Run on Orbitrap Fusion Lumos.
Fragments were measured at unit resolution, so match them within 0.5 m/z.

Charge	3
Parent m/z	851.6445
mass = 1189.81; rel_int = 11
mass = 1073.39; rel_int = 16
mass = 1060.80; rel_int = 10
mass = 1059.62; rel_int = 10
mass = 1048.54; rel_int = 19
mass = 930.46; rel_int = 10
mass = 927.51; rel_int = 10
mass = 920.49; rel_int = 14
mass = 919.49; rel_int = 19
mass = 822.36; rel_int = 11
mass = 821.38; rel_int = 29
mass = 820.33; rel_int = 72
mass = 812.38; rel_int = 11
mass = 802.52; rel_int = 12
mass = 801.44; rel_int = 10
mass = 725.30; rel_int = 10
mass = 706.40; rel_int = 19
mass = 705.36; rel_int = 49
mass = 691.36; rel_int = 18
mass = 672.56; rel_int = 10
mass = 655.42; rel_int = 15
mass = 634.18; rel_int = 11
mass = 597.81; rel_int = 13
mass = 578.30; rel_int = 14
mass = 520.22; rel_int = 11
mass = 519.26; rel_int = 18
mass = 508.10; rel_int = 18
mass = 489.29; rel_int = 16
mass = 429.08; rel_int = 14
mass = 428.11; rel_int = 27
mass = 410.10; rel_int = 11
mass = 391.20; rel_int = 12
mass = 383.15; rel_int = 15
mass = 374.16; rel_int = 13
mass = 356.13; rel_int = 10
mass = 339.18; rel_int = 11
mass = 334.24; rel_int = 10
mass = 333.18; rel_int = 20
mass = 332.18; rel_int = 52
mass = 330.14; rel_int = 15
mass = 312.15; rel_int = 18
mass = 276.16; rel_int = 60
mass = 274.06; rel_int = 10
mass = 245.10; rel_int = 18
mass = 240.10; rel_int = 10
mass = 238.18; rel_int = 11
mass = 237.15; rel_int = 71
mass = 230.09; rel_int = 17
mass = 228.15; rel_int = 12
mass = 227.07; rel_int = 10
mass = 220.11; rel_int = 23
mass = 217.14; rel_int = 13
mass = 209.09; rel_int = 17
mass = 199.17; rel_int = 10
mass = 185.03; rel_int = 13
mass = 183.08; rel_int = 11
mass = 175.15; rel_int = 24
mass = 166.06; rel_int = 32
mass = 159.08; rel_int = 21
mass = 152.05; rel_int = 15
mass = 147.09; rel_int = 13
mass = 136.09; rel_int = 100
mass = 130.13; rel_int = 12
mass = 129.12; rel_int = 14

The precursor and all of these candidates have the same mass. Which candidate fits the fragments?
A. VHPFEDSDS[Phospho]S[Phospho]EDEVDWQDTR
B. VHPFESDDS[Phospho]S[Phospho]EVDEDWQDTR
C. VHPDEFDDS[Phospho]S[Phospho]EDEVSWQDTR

A.

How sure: good
Fragment annotation: 159.08: Imm-W, 175.15: y1, 209.09: a2, 237.15: b2, 276.16: y2, 374.16: y3-17, 391.20: y3, 519.26: y4, 705.36: y5, 706.40: y5 isotope, 725.30: b6, 812.38: b7, 820.33: y6, 821.38: y6 isotope, 919.49: y7, 920.49: y7 isotope, 927.51: b8, 1048.54: y8